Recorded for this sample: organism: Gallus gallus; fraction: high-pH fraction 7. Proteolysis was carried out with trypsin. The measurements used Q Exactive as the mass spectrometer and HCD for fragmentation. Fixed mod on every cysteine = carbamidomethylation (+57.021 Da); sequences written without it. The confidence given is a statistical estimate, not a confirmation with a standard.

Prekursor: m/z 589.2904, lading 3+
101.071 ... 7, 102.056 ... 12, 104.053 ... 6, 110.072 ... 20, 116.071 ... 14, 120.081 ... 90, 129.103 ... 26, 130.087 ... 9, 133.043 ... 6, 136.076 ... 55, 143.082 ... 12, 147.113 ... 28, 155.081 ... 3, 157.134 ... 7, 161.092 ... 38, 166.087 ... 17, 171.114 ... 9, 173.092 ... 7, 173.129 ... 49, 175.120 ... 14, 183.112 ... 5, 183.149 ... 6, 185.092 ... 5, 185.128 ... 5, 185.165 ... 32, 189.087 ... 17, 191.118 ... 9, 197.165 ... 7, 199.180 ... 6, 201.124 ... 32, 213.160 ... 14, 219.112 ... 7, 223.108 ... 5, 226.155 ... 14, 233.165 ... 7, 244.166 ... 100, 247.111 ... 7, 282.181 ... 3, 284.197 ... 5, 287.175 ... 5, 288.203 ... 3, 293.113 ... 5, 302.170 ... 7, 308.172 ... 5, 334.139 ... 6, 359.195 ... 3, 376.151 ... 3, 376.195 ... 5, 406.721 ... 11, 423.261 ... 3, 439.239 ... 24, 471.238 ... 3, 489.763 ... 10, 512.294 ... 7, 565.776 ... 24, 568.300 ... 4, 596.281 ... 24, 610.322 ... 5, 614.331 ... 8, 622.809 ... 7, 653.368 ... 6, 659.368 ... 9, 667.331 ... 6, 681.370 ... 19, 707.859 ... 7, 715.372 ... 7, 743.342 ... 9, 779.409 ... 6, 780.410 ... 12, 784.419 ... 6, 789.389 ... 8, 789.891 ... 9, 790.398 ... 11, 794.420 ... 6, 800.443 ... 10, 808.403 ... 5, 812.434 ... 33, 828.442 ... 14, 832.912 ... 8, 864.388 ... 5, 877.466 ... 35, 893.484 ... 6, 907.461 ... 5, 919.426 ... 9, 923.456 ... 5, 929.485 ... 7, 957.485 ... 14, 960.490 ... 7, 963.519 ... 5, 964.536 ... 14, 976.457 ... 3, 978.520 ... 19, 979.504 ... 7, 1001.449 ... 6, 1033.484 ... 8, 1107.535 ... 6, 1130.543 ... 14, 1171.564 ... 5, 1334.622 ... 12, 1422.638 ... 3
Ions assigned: 110.07 imm. H | 120.08 imm. F | 129.10 y1-H2O | 130.09 y1-NH3 | 133.04 imm. C(cam) | 136.08 imm. Y | 147.11 y1 | 161.09 a2 | 189.09 b2 | 226.16 y2-H2O | 244.17 y2 | 308.17 int. GLH | 334.14 b3-H2O | 359.20 y3 | 471.24 int. YGLH | 622.81 y11^2 | 707.86 y13^2 | 789.39 y14^2 | 789.89 y14^2 M+1 | 790.40 y14^2 M+2 | 800.44 y8 | 832.91 y15^2 | 960.49 y9 | 1107.54 y10
Putative peptide: TSYGLHFCGGTLIDPK
ID confidence: high, 99%
Modified residues: only the fixed ones | Chemical formula: C79H120N20O24S | Calculated mass: 1764.8505 Da | Error: -0.6 ppm | Bond coverage: 10 of 15 | Order not shown by the fragments: G4-L5, G9-I13